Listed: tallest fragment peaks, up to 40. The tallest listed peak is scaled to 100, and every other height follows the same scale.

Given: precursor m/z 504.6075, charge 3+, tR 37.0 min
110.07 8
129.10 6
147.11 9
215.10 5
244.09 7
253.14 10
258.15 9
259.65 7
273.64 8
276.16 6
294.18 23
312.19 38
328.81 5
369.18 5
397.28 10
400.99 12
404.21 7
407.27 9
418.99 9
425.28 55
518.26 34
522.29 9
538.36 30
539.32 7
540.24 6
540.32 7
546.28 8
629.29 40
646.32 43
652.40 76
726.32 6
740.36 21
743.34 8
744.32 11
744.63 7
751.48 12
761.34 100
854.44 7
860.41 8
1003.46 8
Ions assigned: y_1 +K 147.11 | y_2 +E 276.16 | y_3 +Q 404.21 | y_4 +N 518.26 | y_5 +Q 646.32 | y_6 +D 761.34 | y_7 +V 860.41 | b_3 +IPT 312.19 | b_4 +L 425.28 | b_5 +L 538.36 | b_6 +N 652.40 | b_7 +V 751.48 | y_1-H2O 129.10 | y_2-H2O 258.15 | y_5-NH3 629.29 | y_6-H2O 743.34 | y_6-NH3 744.32 | b_3-H2O 294.18 | b_4-H2O 407.27 | a_4 397.28 | VD internal 215.10 | DQ internal 244.09
Peptide: IPTLLNVDQNQEK
Conf.: almost certain
Molecular formula: C65H110N18O23
Share of listed intensity explained: 79%
Backbone bonds with an ion: 10 of 12
Protein's organism: Homo sapiens
Observed mass: 1510.801 Da

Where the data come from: The biological material was derived from Homo sapiens. The digesting enzyme was trypsin. Method used for fragmentation: HCD.